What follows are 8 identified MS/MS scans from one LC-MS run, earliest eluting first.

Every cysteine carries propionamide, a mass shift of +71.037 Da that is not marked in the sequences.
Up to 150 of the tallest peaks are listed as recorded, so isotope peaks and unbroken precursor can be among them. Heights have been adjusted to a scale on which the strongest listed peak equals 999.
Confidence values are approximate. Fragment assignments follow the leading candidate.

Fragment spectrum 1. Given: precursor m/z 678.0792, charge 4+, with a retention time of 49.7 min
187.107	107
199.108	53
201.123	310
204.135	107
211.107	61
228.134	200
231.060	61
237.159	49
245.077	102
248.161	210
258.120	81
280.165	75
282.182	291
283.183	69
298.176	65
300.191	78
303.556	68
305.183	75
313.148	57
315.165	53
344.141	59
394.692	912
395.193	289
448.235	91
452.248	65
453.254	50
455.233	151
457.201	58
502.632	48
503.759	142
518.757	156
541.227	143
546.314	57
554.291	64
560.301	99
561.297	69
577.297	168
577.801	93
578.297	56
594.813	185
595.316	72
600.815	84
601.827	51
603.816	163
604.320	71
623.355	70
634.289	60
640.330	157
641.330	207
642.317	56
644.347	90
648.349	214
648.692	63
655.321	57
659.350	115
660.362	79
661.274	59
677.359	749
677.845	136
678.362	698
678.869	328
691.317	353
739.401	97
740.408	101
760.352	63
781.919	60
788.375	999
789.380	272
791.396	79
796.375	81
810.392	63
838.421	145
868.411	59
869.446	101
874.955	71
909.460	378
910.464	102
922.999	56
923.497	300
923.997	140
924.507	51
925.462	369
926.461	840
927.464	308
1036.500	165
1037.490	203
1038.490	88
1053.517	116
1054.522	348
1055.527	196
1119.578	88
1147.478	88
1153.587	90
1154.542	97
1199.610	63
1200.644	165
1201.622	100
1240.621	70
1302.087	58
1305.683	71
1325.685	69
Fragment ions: 248.161 = y(2) +TK; 448.235 = y(4) +AE; 691.317 = y(7) +GGE; 788.375 = y(8) +P; 394.692 = y(8)^2+; 1147.478 = y(11) +DDE; 838.421 = b(8); 909.460 = b(9) +A; 455.233 = b(9)^2+; 503.759 = b(10)^2+ +P; 560.301 = b(11)^2+ +L; 603.816 = b(12)^2+ +S; 1305.683 = b(13) +V; 781.919 = b(16)^2+ +GSL; 594.813 = b(12)-H2O^2+; 644.347 = b(13)-H2O^2+; 280.165 = int(PLS-H2O); 282.182 = int(APL); 298.176 = int(PLS); 344.141 = int(LDD); 541.227 = int(PGGEAE); 283.183 = int(APL) 13C; 395.193 = y(8)^2+ 13C; 595.316 = b(12)-H2O^2+ 13C; 604.320 = b(12)^2+ 13C; 789.380 = y(8) 13C; 910.464 = b(9) 13C
ID: LGQHVVGM(ox)APLSVGSLDDEPGGEAETK
Assignment confidence: highly likely, 90%
Likely also present: LSVQGEVSTFTGK [z=2] - 201.123 = b(2); 204.135 = y(2); 300.191 = b(3); 305.183 = y(3); 452.248 = y(4); 640.330 = y(6); 739.401 = y(7); 925.462 = y(9); 1053.517 = y(10)

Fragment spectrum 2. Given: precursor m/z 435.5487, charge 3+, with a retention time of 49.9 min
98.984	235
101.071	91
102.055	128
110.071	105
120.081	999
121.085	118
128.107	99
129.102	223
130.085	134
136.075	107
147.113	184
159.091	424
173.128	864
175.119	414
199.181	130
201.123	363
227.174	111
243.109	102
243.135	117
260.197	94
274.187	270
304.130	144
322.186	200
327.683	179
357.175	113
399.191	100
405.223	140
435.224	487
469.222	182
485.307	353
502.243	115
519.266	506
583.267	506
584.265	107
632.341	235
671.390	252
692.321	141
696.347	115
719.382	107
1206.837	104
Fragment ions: 175.119 = y(1) +R; 322.186 = y(2) +F; 469.222 = y(3) +M(ox); 583.267 = y(4) +N; 696.347 = y(5) +L; 201.123 = b(2) +VT; 405.223 = y(3)-CH4SO; 519.266 = y(4)-CH4SO; 719.382 = y(6)-CH4SO; 357.175 = b(4)-H2O; 173.128 = a(2); 435.224 = int(SFSL); 120.081 = immonium F; 121.085 = immonium F 13C; 584.265 = y(4) 13C
ID: VTSSFSLNM(ox)FR
Assignment confidence: almost certain, 99%

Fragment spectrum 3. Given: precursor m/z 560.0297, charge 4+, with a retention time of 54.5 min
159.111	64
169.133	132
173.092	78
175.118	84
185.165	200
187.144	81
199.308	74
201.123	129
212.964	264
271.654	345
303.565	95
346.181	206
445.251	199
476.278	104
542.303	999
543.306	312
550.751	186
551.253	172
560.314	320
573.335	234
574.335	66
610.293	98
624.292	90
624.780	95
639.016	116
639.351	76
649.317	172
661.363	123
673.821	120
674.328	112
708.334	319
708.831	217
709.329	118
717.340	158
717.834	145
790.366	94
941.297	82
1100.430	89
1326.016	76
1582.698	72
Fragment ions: 175.118 = y(1) +R; 346.181 = y(3) +NG; 445.251 = y(4) +V; 542.303 = y(5) +P; 271.654 = y(5)^2+; 173.092 = b(2) +TA; 550.751 = b(10)^2+; 624.292 = b(11)^2+ +F; 673.821 = b(12)^2+ +V; 717.340 = b(13)^2+ +S; 708.334 = b(13)-H2O^2+; 790.366 = b(14)-NH3^2+; 543.306 = y(5) 13C; 551.253 = b(10)^2+ 13C; 674.328 = b(12)^2+ 13C; 708.831 = b(13)-H2O^2+ 13C; 709.329 = b(13)-H2O^2+ 13C2
ID: TAAKEEDAFHFVSYVPVNGR
Assignment confidence: highly likely, 90%

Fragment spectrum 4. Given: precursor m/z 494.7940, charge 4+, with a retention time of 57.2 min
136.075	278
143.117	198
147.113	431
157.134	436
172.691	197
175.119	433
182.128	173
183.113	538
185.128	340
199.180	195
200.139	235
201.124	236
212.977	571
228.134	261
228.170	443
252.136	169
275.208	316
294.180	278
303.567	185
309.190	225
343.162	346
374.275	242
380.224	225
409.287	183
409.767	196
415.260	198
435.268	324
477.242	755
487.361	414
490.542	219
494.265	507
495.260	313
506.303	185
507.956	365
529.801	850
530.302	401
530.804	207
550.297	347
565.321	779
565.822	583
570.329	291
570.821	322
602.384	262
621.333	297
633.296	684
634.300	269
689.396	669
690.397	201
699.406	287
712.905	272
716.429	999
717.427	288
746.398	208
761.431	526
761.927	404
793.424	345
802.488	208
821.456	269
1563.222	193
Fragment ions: 147.113 = y(1) +K; 275.208 = y(2) +K; 374.275 = y(3) +V; 487.361 = y(4) +L; 602.384 = y(5) +D; 716.429 = y(6) +N; 415.260 = y(7)^2+ +I; 712.905 = y(13)^2+; 761.431 = y(14)^2+ +P; 507.956 = y(14)^3+; 228.134 = b(2) +QV; 699.406 = y(6)-NH3; 570.329 = y(10)-H2O^2+; 570.821 = y(10)-NH3^2+; 309.190 = b(3)-H2O; 689.396 = b(7)-NH3; 802.488 = b(8)-NH3; 529.801 = b(10)-H2O^2+; 565.321 = b(11)-H2O^2+; 793.424 = b(15)-NH3^2+; 200.139 = a(2); 490.542 = precursor-NH3^4+; 157.134 = int(AI-CO); 185.128 = int(AI); 228.170 = int(VK); 252.136 = int(PPG); 343.162 = int(IND); 530.302 = b(10)-H2O^2+ 13C; 530.804 = b(10)-H2O^2+ 13C2; 565.822 = b(11)-H2O^2+ 13C; 690.397 = b(7)-NH3 13C; 717.427 = y(6) 13C; 761.927 = y(14)^2+ 13C
ID: QVVKPPGLQEAINDLVKK
Assignment confidence: almost certain, 99%

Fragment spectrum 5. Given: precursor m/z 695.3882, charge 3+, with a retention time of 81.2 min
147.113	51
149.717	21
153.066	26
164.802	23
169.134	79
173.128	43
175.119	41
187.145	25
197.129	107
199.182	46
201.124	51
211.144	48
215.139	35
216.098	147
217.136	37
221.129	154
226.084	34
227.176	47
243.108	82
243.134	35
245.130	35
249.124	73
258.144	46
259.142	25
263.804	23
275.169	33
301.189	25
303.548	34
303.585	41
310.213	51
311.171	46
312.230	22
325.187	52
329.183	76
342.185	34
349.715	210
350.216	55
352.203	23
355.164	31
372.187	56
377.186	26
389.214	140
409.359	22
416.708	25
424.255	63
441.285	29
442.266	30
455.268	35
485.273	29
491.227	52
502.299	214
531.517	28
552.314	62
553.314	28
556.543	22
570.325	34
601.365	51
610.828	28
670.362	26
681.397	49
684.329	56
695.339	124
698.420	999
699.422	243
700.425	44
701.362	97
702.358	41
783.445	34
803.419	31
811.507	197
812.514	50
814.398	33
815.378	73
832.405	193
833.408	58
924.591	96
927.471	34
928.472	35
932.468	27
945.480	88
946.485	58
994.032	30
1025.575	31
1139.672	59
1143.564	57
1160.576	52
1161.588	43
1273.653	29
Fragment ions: 147.113 = y(1) +K; 275.169 = y(2) +Q; 389.214 = y(3) +N; 502.299 = y(4) +L; 601.365 = y(5) +V; 301.189 = y(5)^2+; 698.420 = y(6) +P; 349.715 = y(6)^2+; 811.507 = y(7) +L; 924.591 = y(8) +L; 1139.672 = y(10) +SQ; 249.124 = b(2) +TF; 377.186 = b(3) +Q; 491.227 = b(4) +N; 701.362 = b(6) +PL; 832.405 = b(7) +M; 945.480 = b(8) +I; 1160.576 = b(10) +SQ; 1273.653 = b(11) +L; 258.144 = y(2)-NH3; 372.187 = y(3)-NH3; 485.273 = y(4)-NH3; 681.397 = y(6)-NH3; 684.329 = b(6)-NH3; 814.398 = b(7)-H2O; 815.378 = b(7)-NH3; 927.471 = b(8)-H2O; 928.472 = b(8)-NH3; 1143.564 = b(10)-NH3; 221.129 = a(2); 169.134 = int(PV-CO); 173.128 = int(IS-CO); 197.129 = int(PV); 199.182 = int(LL-CO); 201.124 = int(IS); 211.144 = int(PL); 216.098 = int(SQ); 217.136 = int(LM-CO); 227.176 = int(LL); 243.108 = int(QN); 245.130 = int(LM); 310.213 = int(LPV); 311.171 = int(ISQ-H2O); 325.187 = int(NPL); 329.183 = int(ISQ); 342.185 = int(PLM); 424.255 = int(PVLN); 442.266 = int(ISQL); 455.268 = int(PLMI); 552.314 = int(PVLNQ); 670.362 = int(PLMISQ); 350.216 = y(6)^2+ 13C; 553.314 = int(PVLNQ) 13C; 699.422 = y(6) 13C; 700.425 = y(6) 13C2; 812.514 = y(7) 13C; 833.408 = b(7) 13C; 946.485 = b(8) 13C; 1161.588 = b(10) 13C
ID: TFQNPLMISQLLPVLNQK
Assignment confidence: almost certain, 99%

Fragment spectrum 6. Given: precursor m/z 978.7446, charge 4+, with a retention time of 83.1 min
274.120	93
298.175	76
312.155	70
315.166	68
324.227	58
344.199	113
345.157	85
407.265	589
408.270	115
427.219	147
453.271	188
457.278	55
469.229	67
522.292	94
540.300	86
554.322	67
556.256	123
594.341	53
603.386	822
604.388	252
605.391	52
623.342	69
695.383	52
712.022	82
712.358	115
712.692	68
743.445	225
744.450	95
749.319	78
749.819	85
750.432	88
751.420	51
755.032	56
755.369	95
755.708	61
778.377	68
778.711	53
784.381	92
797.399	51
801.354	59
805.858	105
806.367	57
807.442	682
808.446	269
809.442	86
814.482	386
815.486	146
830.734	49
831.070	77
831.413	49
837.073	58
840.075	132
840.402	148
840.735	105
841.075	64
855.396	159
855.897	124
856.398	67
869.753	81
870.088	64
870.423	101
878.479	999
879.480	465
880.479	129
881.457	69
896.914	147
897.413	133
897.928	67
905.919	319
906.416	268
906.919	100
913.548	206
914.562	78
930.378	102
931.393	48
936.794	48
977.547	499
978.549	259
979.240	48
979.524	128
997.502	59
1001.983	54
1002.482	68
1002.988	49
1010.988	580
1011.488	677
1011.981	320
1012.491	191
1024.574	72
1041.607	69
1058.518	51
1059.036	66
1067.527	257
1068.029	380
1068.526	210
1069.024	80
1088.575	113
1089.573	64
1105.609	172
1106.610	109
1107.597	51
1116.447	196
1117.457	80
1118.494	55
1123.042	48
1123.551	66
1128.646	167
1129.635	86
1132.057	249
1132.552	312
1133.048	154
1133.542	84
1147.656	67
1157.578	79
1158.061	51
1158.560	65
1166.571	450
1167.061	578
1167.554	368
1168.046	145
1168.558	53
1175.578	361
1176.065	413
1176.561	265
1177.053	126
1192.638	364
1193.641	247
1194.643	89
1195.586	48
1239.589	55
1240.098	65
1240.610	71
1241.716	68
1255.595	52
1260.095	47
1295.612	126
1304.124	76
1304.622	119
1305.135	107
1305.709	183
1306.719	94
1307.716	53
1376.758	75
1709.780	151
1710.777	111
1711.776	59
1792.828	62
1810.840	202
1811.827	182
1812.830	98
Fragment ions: 407.265 = y(3) +FLK; 603.386 = y(5) +PV; 807.442 = y(7) +GM(ox); 878.479 = y(8) +A; 1105.609 = y(10) +QV; 1192.638 = y(11) +S; 1305.709 = y(12) +L; 1376.758 = y(13) +A; 298.175 = b(3) +SPL; 427.219 = b(4) +E; 556.256 = b(5) +E; 930.378 = b(8) +CAE; 1116.447 = b(10) +GE; 749.319 = b(13)^2+ +PFH; 805.858 = b(14)^2+ +I; 1709.780 = b(15) +V; 855.396 = b(15)^2+; 1810.840 = b(16) +T; 905.919 = b(16)^2+; 1010.988 = b(18)^2+ +PL; 1067.527 = b(19)^2+ +L; 1132.057 = b(20)^2+ +E; 1175.578 = b(21)^2+ +S; 1304.124 = b(23)^2+ +WA; 743.445 = y(7)-CH4SO; 814.482 = y(8)-CH4SO; 913.548 = y(9)-CH4SO; 1041.607 = y(10)-CH4SO; 1088.575 = y(10)-NH3; 1128.646 = y(11)-CH4SO; 1241.716 = y(12)-CH4SO; 1792.828 = b(16)-H2O; 896.914 = b(16)-H2O^2+; 1001.983 = b(18)-H2O^2+; 1058.518 = b(19)-H2O^2+; 1123.042 = b(20)-H2O^2+; 1166.571 = b(21)-H2O^2+; 274.120 = int(SW); 315.166 = int(SQV); 324.227 = int(PLL); 344.199 = int(PVF); 345.157 = int(SWA); 453.271 = int(PLLE); 457.278 = int(PVFL); 469.229 = int(PLEE); 540.300 = int(PLLES); 594.341 = int(PFHIV); 695.383 = int(PFHIVT); 408.270 = y(3) 13C; 604.388 = y(5) 13C; 605.391 = y(5) 13C2; 744.450 = y(7)-CH4SO 13C; 749.819 = b(13)^2+ 13C; 806.367 = b(14)^2+ 13C; 808.446 = y(7) 13C; 809.442 = y(7) 13C2; 815.486 = y(8)-CH4SO 13C; 855.897 = b(15)^2+ 13C; 856.398 = b(15)^2+ 13C2; 879.480 = y(8) 13C; 880.479 = y(8) 13C2; 897.413 = b(16)-H2O^2+ 13C; 906.416 = b(16)^2+ 13C; 906.919 = b(16)^2+ 13C2; 1002.482 = b(18)-H2O^2+ 13C; 1002.988 = b(18)-H2O^2+ 13C2; 1011.488 = b(18)^2+ 13C; 1011.981 = b(18)^2+ 13C2; 1012.491 = b(18)^2+ 13C3; 1068.029 = b(19)^2+ 13C; 1068.526 = b(19)^2+ 13C2; 1069.024 = b(19)^2+ 13C3; 1089.573 = y(10)-NH3 13C; 1106.610 = y(10) 13C; 1117.457 = b(10) 13C; 1123.551 = b(20)-H2O^2+ 13C; 1132.552 = b(20)^2+ 13C; 1133.048 = b(20)^2+ 13C2; 1133.542 = b(20)^2+ 13C3; 1193.641 = y(11) 13C; 1194.643 = y(11) 13C2; 1304.622 = b(23)^2+ 13C; 1305.135 = b(23)^2+ 13C2; 1306.719 = y(12) 13C; 1307.716 = y(12) 13C2; 1710.777 = b(15) 13C; 1711.776 = b(15) 13C2
ID: SPLEECAEGEPFHIVTPLLESWALSQVAGM(ox)PVFLK
Assignment confidence: almost certain, 99%

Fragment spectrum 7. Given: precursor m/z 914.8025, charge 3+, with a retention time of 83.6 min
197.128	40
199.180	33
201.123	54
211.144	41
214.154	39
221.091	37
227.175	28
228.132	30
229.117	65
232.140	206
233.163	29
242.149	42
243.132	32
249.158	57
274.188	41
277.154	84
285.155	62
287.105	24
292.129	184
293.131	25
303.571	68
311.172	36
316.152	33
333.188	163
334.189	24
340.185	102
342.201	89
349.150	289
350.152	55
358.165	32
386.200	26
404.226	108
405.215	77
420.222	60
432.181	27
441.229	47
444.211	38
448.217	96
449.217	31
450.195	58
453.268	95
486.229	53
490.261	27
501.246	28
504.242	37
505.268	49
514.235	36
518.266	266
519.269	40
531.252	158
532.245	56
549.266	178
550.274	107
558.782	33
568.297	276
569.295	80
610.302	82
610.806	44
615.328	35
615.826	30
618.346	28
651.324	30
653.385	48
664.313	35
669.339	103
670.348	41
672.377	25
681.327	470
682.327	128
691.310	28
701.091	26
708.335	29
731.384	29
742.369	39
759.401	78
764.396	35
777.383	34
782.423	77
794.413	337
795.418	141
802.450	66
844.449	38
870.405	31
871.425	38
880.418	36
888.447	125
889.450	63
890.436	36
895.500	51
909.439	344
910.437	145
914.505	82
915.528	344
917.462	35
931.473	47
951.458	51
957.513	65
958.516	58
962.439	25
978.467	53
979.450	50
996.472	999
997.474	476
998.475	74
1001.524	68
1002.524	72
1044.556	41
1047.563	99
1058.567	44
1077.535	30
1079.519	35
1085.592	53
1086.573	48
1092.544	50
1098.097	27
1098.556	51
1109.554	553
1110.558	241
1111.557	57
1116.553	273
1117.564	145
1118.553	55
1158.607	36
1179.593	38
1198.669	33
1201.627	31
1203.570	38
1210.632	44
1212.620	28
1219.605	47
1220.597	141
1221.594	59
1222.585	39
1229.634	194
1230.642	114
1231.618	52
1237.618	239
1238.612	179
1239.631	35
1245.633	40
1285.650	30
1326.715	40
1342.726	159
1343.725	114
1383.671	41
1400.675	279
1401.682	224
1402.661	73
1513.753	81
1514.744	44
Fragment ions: 232.140 = y(2) +GR; 333.188 = y(3) +T; 404.226 = y(4) +A; 518.266 = y(5) +N; 681.327 = y(6) +Y; 794.413 = y(7) +L; 909.439 = y(8) +D; 996.472 = y(9) +S; 1109.554 = y(10) +L; 1237.618 = y(11) +Q; 1400.675 = y(12) +Y; 1513.753 = y(13) +L; 871.425 = y(15)^2+ +DI; 221.091 = b(2) +YG; 349.150 = b(3) +Q; 448.217 = b(4) +V; 549.266 = b(5) +T; 759.401 = b(7) +PL; 888.447 = b(8) +E; 1001.524 = b(9) +I; 1116.553 = b(10) +D; 1229.634 = b(11) +I; 1342.726 = b(12) +L; 501.246 = y(5)-NH3; 664.313 = y(6)-NH3; 777.383 = y(7)-NH3; 978.467 = y(9)-H2O; 979.450 = y(9)-NH3; 1092.544 = y(10)-NH3; 1219.605 = y(11)-H2O; 1220.597 = y(11)-NH3; 610.302 = y(11)-H2O^2+; 1383.671 = y(12)-NH3; 531.252 = b(5)-H2O; 532.245 = b(5)-NH3; 742.369 = b(7)-NH3; 1098.556 = b(10)-H2O; 1212.620 = b(11)-NH3; 420.222 = a(4); 199.180 = int(IL-CO); 201.123 = int(VT); 211.144 = int(PL); 214.154 = int(QL-CO); 227.175 = int(IL); 228.132 = int(QV); 229.117 = int(ID); 242.149 = int(QL); 243.132 = int(LE); 249.158 = int(LY-CO); 277.154 = int(LY); 285.155 = int(GQV); 292.129 = int(YQ); 316.152 = int(LSD); 340.185 = int(PLE); 342.201 = int(IDI); 386.200 = int(GQVT); 405.215 = int(LYQ); 444.211 = int(QLSD); 450.195 = int(YNAT); 453.268 = int(PLEI); 568.297 = int(PLEID); 293.131 = int(YQ) 13C; 334.189 = y(3) 13C; 350.152 = b(3) 13C; 449.217 = b(4) 13C; 519.269 = y(5) 13C; 550.274 = b(5) 13C; 569.295 = int(PLEID) 13C; 610.806 = y(11)-H2O^2+ 13C; 682.327 = y(6) 13C; 795.418 = y(7) 13C; 889.450 = b(8) 13C; 910.437 = y(8) 13C; 997.474 = y(9) 13C; 998.475 = y(9) 13C2; 1002.524 = b(9) 13C; 1110.558 = y(10) 13C; 1111.557 = y(10) 13C2; 1117.564 = b(10) 13C; 1221.594 = y(11)-NH3 13C; 1230.642 = b(11) 13C; 1238.612 = y(11) 13C; 1343.725 = b(12) 13C; 1401.682 = y(12) 13C; 1514.744 = y(13) 13C
ID: YGQVTPLEIDILYQLSDLYNATGR
Assignment confidence: almost certain, 99%

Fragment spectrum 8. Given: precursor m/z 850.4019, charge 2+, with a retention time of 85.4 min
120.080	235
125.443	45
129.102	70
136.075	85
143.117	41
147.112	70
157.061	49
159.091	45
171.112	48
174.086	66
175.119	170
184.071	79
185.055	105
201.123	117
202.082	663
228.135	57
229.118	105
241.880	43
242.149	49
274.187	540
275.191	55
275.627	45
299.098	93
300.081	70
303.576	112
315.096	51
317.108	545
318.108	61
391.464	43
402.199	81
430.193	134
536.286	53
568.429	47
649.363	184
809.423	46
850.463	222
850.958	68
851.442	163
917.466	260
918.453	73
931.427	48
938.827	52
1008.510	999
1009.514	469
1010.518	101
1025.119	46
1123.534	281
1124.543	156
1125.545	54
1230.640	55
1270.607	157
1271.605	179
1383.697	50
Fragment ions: 175.119 = y(1) +R; 274.187 = y(2) +V; 536.286 = y(4) +FD; 649.363 = y(5) +L; 1008.510 = y(8) +PFD; 1123.534 = y(9) +D; 1270.607 = y(10) +F; 1383.697 = y(11) +L; 202.082 = b(2) +NS; 317.108 = b(3) +D; 430.193 = b(4) +L; 184.071 = b(2)-H2O; 185.055 = b(2)-NH3; 299.098 = b(3)-H2O; 300.081 = b(3)-NH3; 174.086 = a(2); 402.199 = a(4); 201.123 = int(DL-CO); 229.118 = int(DL); 120.080 = immonium F; 275.191 = y(2) 13C; 318.108 = b(3) 13C; 1009.514 = y(8) 13C; 1010.518 = y(8) 13C2; 1124.543 = y(9) 13C; 1125.545 = y(9) 13C2; 1271.605 = y(10) 13C
ID: NSDLFDPFDLFDVR
Assignment confidence: almost certain, 99%

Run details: The biological source of the sample is Bos taurus. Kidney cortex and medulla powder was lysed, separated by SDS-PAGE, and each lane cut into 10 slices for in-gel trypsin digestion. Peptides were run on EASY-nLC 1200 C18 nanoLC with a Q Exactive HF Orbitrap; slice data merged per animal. The sample: strain: German Holstein; material: kidney cortex and medulla; medium: total mixed ration, 15% crude protein. Digestion enzyme: trypsin. Instrument | Q Exactive HF.